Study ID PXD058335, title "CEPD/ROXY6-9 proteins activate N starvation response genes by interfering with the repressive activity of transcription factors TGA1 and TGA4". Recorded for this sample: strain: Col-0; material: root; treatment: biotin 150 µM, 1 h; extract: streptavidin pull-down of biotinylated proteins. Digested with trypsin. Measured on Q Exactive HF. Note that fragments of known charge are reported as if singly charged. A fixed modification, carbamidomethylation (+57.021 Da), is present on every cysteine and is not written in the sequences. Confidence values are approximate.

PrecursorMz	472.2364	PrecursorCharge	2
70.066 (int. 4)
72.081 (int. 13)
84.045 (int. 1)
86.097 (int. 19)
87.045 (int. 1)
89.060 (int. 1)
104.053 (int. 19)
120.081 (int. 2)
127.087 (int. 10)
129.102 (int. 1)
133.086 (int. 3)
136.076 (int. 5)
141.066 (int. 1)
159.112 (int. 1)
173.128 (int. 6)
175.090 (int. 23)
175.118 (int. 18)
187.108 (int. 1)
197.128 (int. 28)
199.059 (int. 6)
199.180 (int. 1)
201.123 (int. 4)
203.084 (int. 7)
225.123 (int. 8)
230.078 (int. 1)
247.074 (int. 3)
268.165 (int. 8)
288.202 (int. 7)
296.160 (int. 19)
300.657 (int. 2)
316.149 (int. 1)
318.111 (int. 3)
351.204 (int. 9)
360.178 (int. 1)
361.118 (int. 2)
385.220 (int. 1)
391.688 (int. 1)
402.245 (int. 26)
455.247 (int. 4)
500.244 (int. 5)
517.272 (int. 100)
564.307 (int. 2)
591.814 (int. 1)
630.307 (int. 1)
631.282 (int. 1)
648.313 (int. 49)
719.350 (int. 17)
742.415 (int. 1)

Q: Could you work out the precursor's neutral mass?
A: 942.458 Da; that is (m/z − 1.00728) times 2.

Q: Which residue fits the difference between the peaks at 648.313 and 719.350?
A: The two peaks differ by 71.037; this matches alanine (A), residue mass 71.037.

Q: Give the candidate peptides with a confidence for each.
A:
- (pyro)-QLAMDNIR | 0.99

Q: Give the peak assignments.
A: 175.118 -> y1 | 288.202 -> y2 | 402.245 -> y3 | 517.272 -> y4 | 648.313 -> y5 | 719.350 -> y6 | 360.178 -> y6^2 | 225.123 -> b2 | 296.160 -> b3 | 385.220 -> y3-17 | 500.244 -> y4-17 | 630.307 -> y5-18 | 631.282 -> y5-17 | 316.149 -> y5-17^2 | 84.045 -> a1 | 197.128 -> a2 | 268.165 -> a3 | 175.090 -> int(AM-28) | 203.084 -> int(AM) | 230.078 -> int(DN) | 247.074 -> int(MD) | 318.111 -> int(AMD) | 361.118 -> int(MDN) | 86.097 -> immonium L/I | 104.053 -> immonium M

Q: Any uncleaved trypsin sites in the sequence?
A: None.

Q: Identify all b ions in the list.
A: b2 and b3.

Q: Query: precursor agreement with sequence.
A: That is an error of -1.1 ppm, since the calculated m/z is 472.2369.